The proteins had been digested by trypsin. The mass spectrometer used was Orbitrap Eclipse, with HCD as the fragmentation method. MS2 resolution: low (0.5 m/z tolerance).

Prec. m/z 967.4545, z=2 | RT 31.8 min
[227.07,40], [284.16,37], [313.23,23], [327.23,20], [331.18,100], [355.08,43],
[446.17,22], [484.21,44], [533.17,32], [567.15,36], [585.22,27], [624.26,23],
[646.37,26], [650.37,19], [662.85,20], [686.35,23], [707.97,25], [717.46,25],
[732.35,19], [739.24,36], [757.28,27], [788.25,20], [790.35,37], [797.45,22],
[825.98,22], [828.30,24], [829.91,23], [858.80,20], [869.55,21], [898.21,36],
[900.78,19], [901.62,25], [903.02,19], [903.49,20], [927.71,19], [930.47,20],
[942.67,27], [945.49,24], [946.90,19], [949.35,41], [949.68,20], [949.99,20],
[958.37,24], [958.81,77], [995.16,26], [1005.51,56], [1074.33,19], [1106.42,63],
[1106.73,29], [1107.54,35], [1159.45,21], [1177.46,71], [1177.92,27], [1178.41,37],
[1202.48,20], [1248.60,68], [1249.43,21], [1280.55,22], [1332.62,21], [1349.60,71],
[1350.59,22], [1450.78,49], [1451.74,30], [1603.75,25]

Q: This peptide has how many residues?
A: It has 20 residues.

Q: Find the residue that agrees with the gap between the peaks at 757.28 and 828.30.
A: The spacing comes out at 71.02. That corresponds to alanine (A), residue mass 71.04.

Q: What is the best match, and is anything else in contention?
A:
1. PEGAETTAATTNGSLSDPSK - very high

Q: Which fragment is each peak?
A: {"b2": 227.07, "b3": 284.16, "y3-H2O": 313.23, "a4": 327.23, "y3": 331.18, "b4": 355.08, "y4": 446.17, "b5": 484.21, "y5": 533.17, "b6-H2O": 567.15, "b6": 585.22, "y6": 646.37, "b7": 686.35, "b8-H2O": 739.24, "b8": 757.28, "y8": 790.35, "y17²⁺": 825.98, "b9": 828.30, "p-H2O²⁺": 958.81, "y10": 1005.51, "y11": 1106.42, "y12-H2O": 1159.45, "y12": 1177.46, "y13": 1248.60, "y13 isotope": 1249.43, "y14-NH3": 1332.62, "y14": 1349.60, "y14 isotope": 1350.59, "y15": 1450.78, "y15 isotope": 1451.74, "b17": 1603.75}

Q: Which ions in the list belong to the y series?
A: y3, y4, y5, y6, y8, y10, y11, y12, y13, y14, y15 and y17.

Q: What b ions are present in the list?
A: b2, b3, b4, b5, b6, b7, b8, b9 and b17.

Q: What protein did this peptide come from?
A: LIM and cysteine-rich domains protein 1 (LMCD1, Q9NZU5), residues 218 to 237.

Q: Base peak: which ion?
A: At m/z 331.18 the ion is y3, which denotes the last 3 residues (PSK), charge 1+.